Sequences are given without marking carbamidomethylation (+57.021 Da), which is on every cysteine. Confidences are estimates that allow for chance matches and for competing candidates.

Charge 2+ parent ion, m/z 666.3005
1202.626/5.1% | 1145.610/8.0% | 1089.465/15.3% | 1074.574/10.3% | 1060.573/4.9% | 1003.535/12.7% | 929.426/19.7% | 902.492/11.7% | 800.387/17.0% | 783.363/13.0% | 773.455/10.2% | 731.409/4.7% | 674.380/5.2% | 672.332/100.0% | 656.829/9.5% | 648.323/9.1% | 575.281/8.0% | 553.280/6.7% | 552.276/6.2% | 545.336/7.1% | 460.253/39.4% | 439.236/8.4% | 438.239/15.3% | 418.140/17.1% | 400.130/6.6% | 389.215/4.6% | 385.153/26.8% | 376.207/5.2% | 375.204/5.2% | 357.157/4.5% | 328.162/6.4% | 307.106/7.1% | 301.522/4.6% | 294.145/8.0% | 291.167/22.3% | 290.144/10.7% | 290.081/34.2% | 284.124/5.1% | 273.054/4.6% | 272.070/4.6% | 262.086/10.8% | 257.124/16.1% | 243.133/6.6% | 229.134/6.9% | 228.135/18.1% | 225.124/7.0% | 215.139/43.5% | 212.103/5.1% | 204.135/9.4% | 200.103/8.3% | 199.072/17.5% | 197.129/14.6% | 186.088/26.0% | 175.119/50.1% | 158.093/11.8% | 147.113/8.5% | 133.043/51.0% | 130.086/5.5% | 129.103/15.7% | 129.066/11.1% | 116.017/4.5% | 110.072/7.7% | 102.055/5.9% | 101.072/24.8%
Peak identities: 175.12 y1, 290.14 y2, 389.22 y3, 460.25 y4, 575.28 y5, 672.33 y6, 800.39 y7, 929.43 y8, 1089.47 y9, 243.13 b2, 158.09 y1-17, 328.16 y6-17^2, 783.36 y7-17, 225.12 b2-18, 385.15 b3-18, 102.06 a1, 215.14 a2, 262.09 int. CE-28, 272.07 int. CE-18, 284.12 int. PDA, 290.08 int. CE, 400.13 int. CEQ-18, 418.14 int. CEQ, 101.07 immonium Q, 133.04 immonium C(cam)
Match: EICEQPDAVDR 99%
Mods: only the fixed ones | Elemental formula: C53H86N16O22S | Theoretical neutral mass: 1330.5823 Da | Explained intensity: 59% | Bonds covered: 9 of 10

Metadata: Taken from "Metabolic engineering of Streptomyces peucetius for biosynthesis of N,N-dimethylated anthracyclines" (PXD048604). The sample was prepared from Streptomyces peucetius subsp. caesius. Protein digestion was performed with trypsin. Measured on Q Exactive HF (HCD).